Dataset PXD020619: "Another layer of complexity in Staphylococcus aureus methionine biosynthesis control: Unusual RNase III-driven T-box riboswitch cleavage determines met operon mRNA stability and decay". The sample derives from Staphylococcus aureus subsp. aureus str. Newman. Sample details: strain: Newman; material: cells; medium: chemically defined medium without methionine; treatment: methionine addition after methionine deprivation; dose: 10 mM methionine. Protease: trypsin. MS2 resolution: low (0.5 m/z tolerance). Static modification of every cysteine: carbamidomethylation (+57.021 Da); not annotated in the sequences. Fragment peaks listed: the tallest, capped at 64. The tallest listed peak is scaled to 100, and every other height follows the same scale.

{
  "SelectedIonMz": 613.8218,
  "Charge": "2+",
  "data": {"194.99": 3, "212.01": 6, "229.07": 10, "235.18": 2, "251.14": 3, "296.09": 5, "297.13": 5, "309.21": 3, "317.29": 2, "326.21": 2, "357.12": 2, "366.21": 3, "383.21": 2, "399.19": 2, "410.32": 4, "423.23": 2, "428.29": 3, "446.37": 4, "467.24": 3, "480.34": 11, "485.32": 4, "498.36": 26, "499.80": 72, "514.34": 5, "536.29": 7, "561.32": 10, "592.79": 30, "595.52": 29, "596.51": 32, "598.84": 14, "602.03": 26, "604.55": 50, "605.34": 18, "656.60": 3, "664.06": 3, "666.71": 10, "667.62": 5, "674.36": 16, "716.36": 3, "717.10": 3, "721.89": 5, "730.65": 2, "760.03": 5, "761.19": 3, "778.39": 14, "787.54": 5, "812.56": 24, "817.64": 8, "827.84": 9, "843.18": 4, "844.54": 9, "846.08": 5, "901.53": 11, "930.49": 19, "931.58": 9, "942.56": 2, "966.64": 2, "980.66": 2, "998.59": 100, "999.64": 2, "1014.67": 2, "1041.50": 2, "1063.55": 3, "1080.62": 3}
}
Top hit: NNPGGLLDEAVK
ID confidence: firm
Modified residues: none; Elemental formula: C52H87N15O19; Mass error: -1.0 ppm; Share of listed intensity explained: 47%; Backbone bonds with an ion: 9 of 11; Measured neutral mass: 1225.629 Da; Residues whose order the peaks leave open: A10-V11
Fragment ions: y3 (317.29) | y4 (446.37) | y5 (561.32) | y6 (674.36) | y7 (787.54) | y8 (844.54) | y9 (901.53) | y10 (998.59) | y10 2+ (499.80) | b2 (229.07) | b3 (326.21) | b4 (383.21) | b11 (1080.62) | y4-H2O (428.29) | y10-H2O (980.66) | b2-NH3 (212.01) | b3-NH3 (309.21) | b4-NH3 (366.21) | b5-NH3 (423.23) | b6-NH3 (536.29) | b11-NH3 (1063.55) | parent-H2O 2+ (604.55) | y10 M+1 (999.64)